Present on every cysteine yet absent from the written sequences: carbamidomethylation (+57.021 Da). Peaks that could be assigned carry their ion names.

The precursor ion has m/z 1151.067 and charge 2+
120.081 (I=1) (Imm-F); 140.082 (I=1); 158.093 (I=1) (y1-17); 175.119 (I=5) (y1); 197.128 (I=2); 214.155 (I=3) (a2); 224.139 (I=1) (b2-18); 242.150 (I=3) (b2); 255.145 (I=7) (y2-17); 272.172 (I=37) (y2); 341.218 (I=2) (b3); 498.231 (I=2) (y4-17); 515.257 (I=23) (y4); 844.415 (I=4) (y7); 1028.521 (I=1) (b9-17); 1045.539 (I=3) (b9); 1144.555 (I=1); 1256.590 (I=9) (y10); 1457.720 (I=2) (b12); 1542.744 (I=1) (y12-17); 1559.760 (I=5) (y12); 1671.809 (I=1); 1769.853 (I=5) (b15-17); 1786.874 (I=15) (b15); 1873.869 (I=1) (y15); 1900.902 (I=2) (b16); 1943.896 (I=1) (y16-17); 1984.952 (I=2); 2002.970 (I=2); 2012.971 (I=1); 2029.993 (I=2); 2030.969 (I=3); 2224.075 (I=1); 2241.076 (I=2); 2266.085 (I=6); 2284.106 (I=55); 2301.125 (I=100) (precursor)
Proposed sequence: QLVSGQEFRPWELTDNEPR (very strong)
Monoisotopic mass: 2300.1186 Da
Bonds covered: 10 of 18
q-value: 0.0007
Measured neutral mass: 2300.119 Da

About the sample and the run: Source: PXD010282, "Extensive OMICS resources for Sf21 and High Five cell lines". Species in the dataset: Spodoptera frugiperda and Trichoplusia ni. Conditions of this sample: strain: Sf21; material: cells; extract: tryptic peptides, high pH reversed-phase prefractionated; method: MaxQuant Andromeda peak list, HCD FTMS. Enzymatic digestion was performed using trypsin. The software merged each recognised isotope cluster into one peak at charge 1.